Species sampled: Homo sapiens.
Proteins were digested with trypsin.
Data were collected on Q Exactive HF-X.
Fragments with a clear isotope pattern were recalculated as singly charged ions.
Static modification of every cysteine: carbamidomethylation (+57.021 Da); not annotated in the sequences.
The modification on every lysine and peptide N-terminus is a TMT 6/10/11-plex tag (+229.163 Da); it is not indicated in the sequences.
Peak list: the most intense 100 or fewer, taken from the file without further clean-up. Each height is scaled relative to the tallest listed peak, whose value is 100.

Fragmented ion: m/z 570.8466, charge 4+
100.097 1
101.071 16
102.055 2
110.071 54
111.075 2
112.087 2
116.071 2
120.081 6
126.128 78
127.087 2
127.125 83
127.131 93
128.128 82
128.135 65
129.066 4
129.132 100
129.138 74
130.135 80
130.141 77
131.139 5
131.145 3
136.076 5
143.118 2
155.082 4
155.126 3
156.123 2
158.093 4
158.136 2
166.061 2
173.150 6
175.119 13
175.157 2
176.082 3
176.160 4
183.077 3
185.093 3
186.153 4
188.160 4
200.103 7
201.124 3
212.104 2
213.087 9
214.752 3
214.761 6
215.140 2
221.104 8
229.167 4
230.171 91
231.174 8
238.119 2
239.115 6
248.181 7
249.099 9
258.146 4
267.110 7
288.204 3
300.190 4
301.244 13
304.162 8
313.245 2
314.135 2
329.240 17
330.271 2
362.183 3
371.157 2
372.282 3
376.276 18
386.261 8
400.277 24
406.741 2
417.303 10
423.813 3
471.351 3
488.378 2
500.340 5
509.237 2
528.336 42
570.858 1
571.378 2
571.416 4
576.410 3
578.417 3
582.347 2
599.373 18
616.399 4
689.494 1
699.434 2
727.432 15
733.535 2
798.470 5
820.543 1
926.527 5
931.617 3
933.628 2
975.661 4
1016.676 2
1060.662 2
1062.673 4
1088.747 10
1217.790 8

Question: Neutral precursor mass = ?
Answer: 2279.357 Da, obtained as 4 × (m/z − 1.00728).

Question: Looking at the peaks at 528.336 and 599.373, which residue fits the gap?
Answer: The spacing comes out at 71.037. That corresponds to alanine (A), residue mass 71.037.

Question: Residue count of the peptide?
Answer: The peptide is 14 residues long.

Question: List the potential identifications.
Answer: VAQAQAQHELEIKK
Estimated probability: 99%

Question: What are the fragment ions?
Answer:
m/z 101.071: immonium Q
m/z 102.055: immonium E
m/z 110.071: immonium H
m/z 111.075: immonium H M+1
m/z 126.128: tag reporter
m/z 127.125: tag reporter
m/z 127.131: tag reporter
m/z 128.128: tag reporter
m/z 128.135: tag reporter
m/z 129.132: tag reporter
m/z 129.138: tag reporter
m/z 130.135: tag reporter
m/z 130.141: tag reporter
m/z 131.139: tag reporter
m/z 131.145: tag reporter
m/z 200.103: int(AQ)
m/z 230.171: whole tag
m/z 231.174: whole tag M+1
m/z 239.115: int(HE-CO)
m/z 249.099: int(HE-H2O)
m/z 267.110: int(HE)
m/z 301.244: a1
m/z 329.240: b1
m/z 372.282: a2
m/z 376.276: y1
m/z 400.277: b2
m/z 423.813: y3++
m/z 471.351: int(IK)
m/z 500.340: a3
m/z 509.237: int(HELE)
m/z 528.336: b3
m/z 571.378: a4
m/z 582.347: b4-NH3
m/z 599.373: b4
m/z 699.434: a5
m/z 727.432: b5
m/z 733.535: y2
m/z 798.470: b6
m/z 926.527: b7
m/z 975.661: y4
m/z 1088.747: y5
m/z 1217.790: y6

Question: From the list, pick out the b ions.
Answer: b1, b2, b3, b4, b5, b6 and b7.